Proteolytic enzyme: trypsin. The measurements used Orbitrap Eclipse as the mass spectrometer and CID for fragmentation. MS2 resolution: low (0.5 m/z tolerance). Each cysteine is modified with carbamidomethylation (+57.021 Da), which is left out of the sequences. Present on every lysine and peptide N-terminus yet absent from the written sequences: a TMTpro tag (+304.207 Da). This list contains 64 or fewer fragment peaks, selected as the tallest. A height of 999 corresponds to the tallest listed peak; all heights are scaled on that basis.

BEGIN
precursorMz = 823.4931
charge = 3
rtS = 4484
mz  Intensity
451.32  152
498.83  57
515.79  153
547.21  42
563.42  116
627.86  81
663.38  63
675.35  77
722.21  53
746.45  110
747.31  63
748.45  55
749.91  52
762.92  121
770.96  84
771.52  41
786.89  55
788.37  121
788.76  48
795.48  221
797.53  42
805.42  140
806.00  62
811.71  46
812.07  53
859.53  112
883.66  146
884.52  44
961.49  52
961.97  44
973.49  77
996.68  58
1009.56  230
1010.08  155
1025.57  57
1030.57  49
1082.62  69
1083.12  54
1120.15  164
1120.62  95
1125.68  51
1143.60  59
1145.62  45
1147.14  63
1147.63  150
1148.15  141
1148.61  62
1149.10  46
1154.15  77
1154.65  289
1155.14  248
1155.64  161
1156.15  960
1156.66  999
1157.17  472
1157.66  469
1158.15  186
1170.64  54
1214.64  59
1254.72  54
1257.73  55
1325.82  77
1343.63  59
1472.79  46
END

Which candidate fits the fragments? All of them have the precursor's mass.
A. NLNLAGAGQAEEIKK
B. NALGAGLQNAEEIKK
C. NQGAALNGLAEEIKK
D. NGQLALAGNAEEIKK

C
Matched b and y ions by option: 16 for A, 17 for B, 25 for C and 18 for D.

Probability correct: 0.99
Peak labels: 451.32: y1, 883.66: y2, 996.68: y3, 1254.72: y5, 627.86: y5 2+, 805.42: y9 2+, 1025.57: y14 2+, 547.21: b2, 675.35: b4, 746.45: b5, 859.53: b6, 973.49: b7, 1030.57: b8, 515.79: b8 2+, 1143.60: b9, 1214.64: b10, 1343.63: b11, 1472.79: b12, 1009.56: b14 2+, 563.42: y4 2+ or b9-H2O 2+, 747.31: b5 isotope, 884.52: y2 isotope